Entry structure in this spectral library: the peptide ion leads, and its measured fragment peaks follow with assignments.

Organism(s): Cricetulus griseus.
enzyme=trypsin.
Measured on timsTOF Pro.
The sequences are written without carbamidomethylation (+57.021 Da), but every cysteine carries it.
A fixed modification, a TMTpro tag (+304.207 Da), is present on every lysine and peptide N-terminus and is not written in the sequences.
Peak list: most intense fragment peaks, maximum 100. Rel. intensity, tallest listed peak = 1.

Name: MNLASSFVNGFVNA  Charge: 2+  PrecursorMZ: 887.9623
103.055 (rel. int. 0.03)
120.082 (rel. int. 0.88) [Imm-F]
124.042 (rel. int. 0.11)
141.075 (rel. int. 0.03)
145.068 (rel. int. 0.05)
158.088 (rel. int. 0.02)
169.101 (rel. int. 0.06)
170.045 (rel. int. 0.07)
172.073 (rel. int. 0.12)
177.104 (rel. int. 0.06)
183.136 (rel. int. 0.02)
187.076 (rel. int. 0.12)
198.096 (rel. int. 0.02)
200.133 (rel. int. 0.02)
205.094 (rel. int. 0.02) [int GF]
214.115 (rel. int. 0.02)
217.101 (rel. int. 0.01)
219.151 (rel. int. 0.07)
253.240 (rel. int. 0.32)
255.252 (rel. int. 0.27)
259.264 (rel. int. 0.32)
260.098 (rel. int. 0.01)
263.276 (rel. int. 0.27)
265.284 (rel. int. 0.37)
271.139 (rel. int. 0.03) [int VNG]
287.151 (rel. int. 0.08)
303.163 (rel. int. 0.02) [y3]
313.127 (rel. int. 0.03)
317.160 (rel. int. 0.04)
319.138 (rel. int. 0.05) [int NGF]
345.267 (rel. int. 0.03)
347.254 (rel. int. 0.02)
361.188 (rel. int. 0.02) [int FVN]
371.237 (rel. int. 0.03)
373.194 (rel. int. 0.02)
390.195 (rel. int. 0.03)
393.182 (rel. int. 0.03)
407.197 (rel. int. 0.05)
413.220 (rel. int. 0.02)
418.210 (rel. int. 0.01) [int FVNG]
453.149 (rel. int. 0.01)
459.333 (rel. int. 0.02)
489.240 (rel. int. 0.01)
499.221 (rel. int. 0.01)
505.265 (rel. int. 0.01)
514.779 (rel. int. 0.01)
521.301 (rel. int. 0.01)
533.233 (rel. int. 0.01)
550.293 (rel. int. 0.09) [b2]
563.320 (rel. int. 0.01)
587.280 (rel. int. 0.01)
603.308 (rel. int. 0.03)
621.310 (rel. int. 0.02) [y6]
625.336 (rel. int. 0.01)
626.316 (rel. int. 0.02)
632.331 (rel. int. 0.01)
635.383 (rel. int. 0.04) [a3]
649.841 (rel. int. 0.01)
654.834 (rel. int. 0.03)
662.852 (rel. int. 0.05)
663.384 (rel. int. 0.01) [b3]
734.413 (rel. int. 0.31) [b4]
777.904 (rel. int. 0.02)
801.355 (rel. int. 0.01)
803.435 (rel. int. 0.08) [b5-H2O]
821.446 (rel. int. 0.17) [b5]
834.919 (rel. int. 0.02)
837.417 (rel. int. 0.02)
855.420 (rel. int. 0.01)
857.970 (rel. int. 0.01)
871.493 (rel. int. 0.07)
872.469 (rel. int. 0.05)
880.458 (rel. int. 0.02)
890.470 (rel. int. 0.30) [b6-H2O]
892.474 (rel. int. 0.01)
908.480 (rel. int. 0.21) [b6]
1027.552 (rel. int. 0.03) [a7]
1037.539 (rel. int. 0.27) [b7-H2O]
1054.550 (rel. int. 0.01)
1055.550 (rel. int. 0.30) [b7]
1126.634 (rel. int. 0.01)
1146.554 (rel. int. 0.01)
1151.530 (rel. int. 0.02)
1154.619 (rel. int. 0.21) [b8]
1268.655 (rel. int. 0.02) [b9]
1307.657 (rel. int. 0.04) [b10-H2O]
1325.678 (rel. int. 1.00) [b10]
1426.735 (rel. int. 0.04)
1429.803 (rel. int. 0.02)
1443.763 (rel. int. 0.01)
1454.728 (rel. int. 0.04) [b11-H2O]
1459.710 (rel. int. 0.01)
1555.961 (rel. int. 0.02)
1585.906 (rel. int. 0.02)
1756.878 (rel. int. 0.03)
1760.911 (rel. int. 0.02)
1777.971 (rel. int. 0.21)
Reliability: 99%

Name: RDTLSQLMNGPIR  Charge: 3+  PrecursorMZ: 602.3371
116.070 (rel. int. 0.15)
156.097 (rel. int. 0.13)
175.117 (rel. int. 0.26) [y1]
183.146 (rel. int. 0.28)
187.144 (rel. int. 0.09)
223.166 (rel. int. 0.19)
224.108 (rel. int. 0.05)
225.143 (rel. int. 0.11)
229.149 (rel. int. 0.22)
239.139 (rel. int. 0.13)
252.100 (rel. int. 0.04)
253.221 (rel. int. 0.87)
257.256 (rel. int. 1.00)
261.270 (rel. int. 0.99)
265.283 (rel. int. 0.93)
279.163 (rel. int. 0.13)
287.140 (rel. int. 0.11)
303.116 (rel. int. 0.02)
309.154 (rel. int. 0.22)
315.181 (rel. int. 0.11)
337.253 (rel. int. 0.18)
339.196 (rel. int. 0.03) [b3++]
343.155 (rel. int. 0.12)
368.227 (rel. int. 0.07) [y3-NH3]
385.255 (rel. int. 0.03) [y3]
393.223 (rel. int. 0.06)
395.173 (rel. int. 0.06)
419.169 (rel. int. 0.07)
425.249 (rel. int. 0.10) [y4-NH3]
429.253 (rel. int. 0.07)
431.198 (rel. int. 0.08)
442.274 (rel. int. 0.09) [y4]
444.267 (rel. int. 0.03)
467.238 (rel. int. 0.03)
470.229 (rel. int. 0.02)
479.325 (rel. int. 0.02)
494.790 (rel. int. 0.03)
522.275 (rel. int. 0.02)
539.291 (rel. int. 0.07) [y5-NH3]
556.318 (rel. int. 0.13) [y5]
559.314 (rel. int. 0.10) [b2-NH3]
559.828 (rel. int. 0.12) [b7++]
611.847 (rel. int. 0.03)
616.337 (rel. int. 0.03) [b8-H2O++]
625.344 (rel. int. 0.07) [b8++]
632.380 (rel. int. 0.03)
642.355 (rel. int. 0.04)
653.307 (rel. int. 0.03)
660.359 (rel. int. 0.14) [b3-NH3]
671.350 (rel. int. 0.02)
676.390 (rel. int. 0.03)
687.357 (rel. int. 0.24) [y6]
690.357 (rel. int. 0.02)
702.375 (rel. int. 0.02) [b10-NH3++]
745.413 (rel. int. 0.02)
748.452 (rel. int. 0.02)
752.403 (rel. int. 0.04)
762.473 (rel. int. 0.03)
773.447 (rel. int. 0.07) [b4-NH3]
800.442 (rel. int. 0.21) [y7]
806.436 (rel. int. 0.03)
822.439 (rel. int. 0.09)
824.943 (rel. int. 0.03)
860.484 (rel. int. 0.07) [b5-NH3]
877.499 (rel. int. 0.04) [b5]
911.484 (rel. int. 0.06) [y8-NH3]
928.496 (rel. int. 0.06) [y8]
929.505 (rel. int. 0.12)
935.535 (rel. int. 0.03)
959.538 (rel. int. 0.03)
961.535 (rel. int. 0.03)
975.518 (rel. int. 0.04)
977.568 (rel. int. 0.17) [a6]
1005.561 (rel. int. 0.27) [b6]
1015.536 (rel. int. 0.20) [y9]
1079.581 (rel. int. 0.03)
1090.667 (rel. int. 0.05)
1093.579 (rel. int. 0.03)
1101.543 (rel. int. 0.03)
1128.610 (rel. int. 0.04) [y10]
1229.662 (rel. int. 0.03) [y11]
1250.686 (rel. int. 0.03)
1344.701 (rel. int. 0.03) [y12]
1364.716 (rel. int. 0.12)
1404.717 (rel. int. 0.04)
1420.762 (rel. int. 0.09) [b10]
1483.771 (rel. int. 0.03)
1517.818 (rel. int. 0.04) [b11]
1604.866 (rel. int. 0.05)
1607.893 (rel. int. 0.08)
1626.847 (rel. int. 0.08)
1628.857 (rel. int. 0.14)
1631.841 (rel. int. 0.24)
1633.847 (rel. int. 0.07)
1644.863 (rel. int. 0.48)
1647.875 (rel. int. 0.31)
1649.877 (rel. int. 0.62)
1673.850 (rel. int. 0.07)
1676.867 (rel. int. 0.06)
1806.003 (rel. int. 0.34)
Reliability: 99%

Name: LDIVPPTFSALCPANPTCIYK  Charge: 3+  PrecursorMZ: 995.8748
116.062 (rel. int. 0.02)
120.081 (rel. int. 0.12) [Imm-F]
121.087 (rel. int. 0.03)
136.077 (rel. int. 0.03) [Imm-Y]
139.057 (rel. int. 0.02)
141.102 (rel. int. 0.15)
171.111 (rel. int. 0.09)
179.171 (rel. int. 0.02)
181.098 (rel. int. 0.03)
199.109 (rel. int. 0.02)
230.068 (rel. int. 0.02)
233.173 (rel. int. 0.02)
239.139 (rel. int. 0.03)
251.248 (rel. int. 0.29)
255.252 (rel. int. 0.42)
257.256 (rel. int. 0.41)
261.269 (rel. int. 0.40)
263.276 (rel. int. 0.32)
267.292 (rel. int. 0.35)
312.199 (rel. int. 0.02)
315.178 (rel. int. 0.02)
317.136 (rel. int. 0.03)
329.122 (rel. int. 0.02)
330.153 (rel. int. 0.04)
333.232 (rel. int. 0.02)
337.186 (rel. int. 0.09)
359.340 (rel. int. 0.04)
398.228 (rel. int. 0.03)
414.209 (rel. int. 0.02)
418.296 (rel. int. 0.03) [b1]
443.220 (rel. int. 0.02)
451.314 (rel. int. 0.02) [y1]
455.264 (rel. int. 0.02)
512.272 (rel. int. 0.04)
530.261 (rel. int. 0.03) [int PPTFS]
533.318 (rel. int. 0.04) [b2]
534.329 (rel. int. 0.02)
556.268 (rel. int. 0.02)
583.285 (rel. int. 0.03)
585.350 (rel. int. 0.02)
592.311 (rel. int. 0.02)
601.320 (rel. int. 0.02)
608.292 (rel. int. 0.02)
614.378 (rel. int. 0.08) [y2]
626.836 (rel. int. 0.02) [y8-H2O++]
637.859 (rel. int. 0.04)
641.374 (rel. int. 0.02)
646.400 (rel. int. 0.07) [b3]
650.375 (rel. int. 0.02)
653.365 (rel. int. 0.02)
662.339 (rel. int. 0.04)
676.351 (rel. int. 0.02)
684.865 (rel. int. 0.03)
686.387 (rel. int. 0.02)
696.362 (rel. int. 0.02)
708.427 (rel. int. 0.03)
714.376 (rel. int. 0.08)
717.477 (rel. int. 0.02) [a4]
727.463 (rel. int. 0.07) [y3]
744.490 (rel. int. 0.02)
745.472 (rel. int. 1.00) [b4]
754.040 (rel. int. 0.02)
757.367 (rel. int. 0.03)
784.915 (rel. int. 0.02)
824.727 (rel. int. 0.03)
831.436 (rel. int. 0.03)
846.407 (rel. int. 0.02)
874.424 (rel. int. 0.09)
887.491 (rel. int. 0.06) [y4]
889.510 (rel. int. 0.02)
900.460 (rel. int. 0.03)
939.512 (rel. int. 0.03)
967.194 (rel. int. 0.02)
984.150 (rel. int. 0.02)
987.535 (rel. int. 0.03)
1030.981 (rel. int. 0.02)
1040.633 (rel. int. 0.03) [b7]
1049.065 (rel. int. 0.02)
1085.599 (rel. int. 0.20) [y6]
1121.063 (rel. int. 0.02) [y17++]
1122.066 (rel. int. 0.03)
1136.467 (rel. int. 0.02)
1145.804 (rel. int. 0.02)
1169.412 (rel. int. 0.02)
1186.629 (rel. int. 0.02)
1223.623 (rel. int. 0.02)
1257.718 (rel. int. 0.07)
1327.759 (rel. int. 0.04) [b10-H2O]
1367.729 (rel. int. 0.39) [y9]
1457.841 (rel. int. 0.04)
1458.871 (rel. int. 0.06) [b11]
1509.719 (rel. int. 0.02) [y10-H2O]
1527.751 (rel. int. 0.16) [y10]
1642.845 (rel. int. 0.03)
1712.896 (rel. int. 0.02)
1990.672 (rel. int. 0.09)
2224.059 (rel. int. 0.02) [y17-NH3]
2969.621 (rel. int. 0.04)
2987.378 (rel. int. 0.07)
3600.981 (rel. int. 0.05)
Reliability: 99%

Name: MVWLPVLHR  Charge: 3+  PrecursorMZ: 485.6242
110.072 (rel. int. 0.90) [Imm-H]
120.082 (rel. int. 0.44)
136.074 (rel. int. 0.10)
138.067 (rel. int. 0.09)
142.066 (rel. int. 0.20)
159.092 (rel. int. 1.00) [Imm-W]
169.135 (rel. int. 0.28)
173.145 (rel. int. 0.09)
175.120 (rel. int. 0.17) [y1]
179.173 (rel. int. 0.04)
180.086 (rel. int. 0.04)
183.122 (rel. int. 0.04)
185.102 (rel. int. 0.03)
187.087 (rel. int. 0.06)
190.092 (rel. int. 0.02)
195.149 (rel. int. 0.02)
198.132 (rel. int. 0.03)
200.186 (rel. int. 0.02)
212.079 (rel. int. 0.02)
231.125 (rel. int. 0.08)
233.180 (rel. int. 0.10)
235.117 (rel. int. 0.02)
251.144 (rel. int. 0.02)
253.150 (rel. int. 0.57)
255.252 (rel. int. 0.87)
259.264 (rel. int. 0.85)
261.271 (rel. int. 0.76)
265.284 (rel. int. 0.84)
271.051 (rel. int. 0.02)
295.152 (rel. int. 0.02) [y2-NH3]
304.232 (rel. int. 0.03)
311.197 (rel. int. 0.19) [y5++]
315.176 (rel. int. 0.12)
320.999 (rel. int. 0.02)
331.163 (rel. int. 0.16)
339.114 (rel. int. 0.06)
350.222 (rel. int. 0.01)
365.234 (rel. int. 0.03)
375.247 (rel. int. 0.02)
378.230 (rel. int. 0.05)
388.290 (rel. int. 0.03)
391.309 (rel. int. 0.02)
401.276 (rel. int. 0.02)
405.324 (rel. int. 0.02)
408.260 (rel. int. 0.16) [a1]
419.200 (rel. int. 0.02)
419.274 (rel. int. 0.03)
425.262 (rel. int. 0.09) [y3]
430.256 (rel. int. 0.01)
433.275 (rel. int. 0.03)
435.249 (rel. int. 0.03)
436.258 (rel. int. 0.19) [b1]
438.262 (rel. int. 0.12)
447.673 (rel. int. 0.02)
451.321 (rel. int. 0.07)
461.308 (rel. int. 0.02)
462.187 (rel. int. 0.02)
463.284 (rel. int. 0.02)
464.294 (rel. int. 0.03)
467.236 (rel. int. 0.02)
468.155 (rel. int. 0.02)
503.278 (rel. int. 0.03)
507.173 (rel. int. 0.03)
507.261 (rel. int. 0.01)
507.326 (rel. int. 0.07) [a2]
518.827 (rel. int. 0.02)
524.330 (rel. int. 0.12) [y4]
531.387 (rel. int. 0.02)
534.312 (rel. int. 0.04)
535.322 (rel. int. 0.32) [b2]
540.302 (rel. int. 0.02)
541.922 (rel. int. 0.02)
543.335 (rel. int. 0.01)
546.363 (rel. int. 0.06)
550.961 (rel. int. 0.02)
559.398 (rel. int. 0.01)
564.363 (rel. int. 0.02)
572.277 (rel. int. 0.02)
578.347 (rel. int. 0.03)
591.384 (rel. int. 0.03)
593.353 (rel. int. 0.02)
604.355 (rel. int. 0.06) [y5-NH3]
609.319 (rel. int. 0.01)
609.422 (rel. int. 0.13)
615.366 (rel. int. 0.02)
621.383 (rel. int. 0.42) [y5]
633.391 (rel. int. 0.08)
647.012 (rel. int. 0.03)
665.335 (rel. int. 0.02)
666.431 (rel. int. 0.03)
679.435 (rel. int. 0.03)
693.412 (rel. int. 0.04) [a3]
721.407 (rel. int. 0.04) [b3]
734.466 (rel. int. 0.02) [y6]
751.528 (rel. int. 0.03)
767.356 (rel. int. 0.02)
780.457 (rel. int. 0.01)
785.534 (rel. int. 0.02)
814.441 (rel. int. 0.02)
834.487 (rel. int. 0.01) [b4]
Reliability: 99%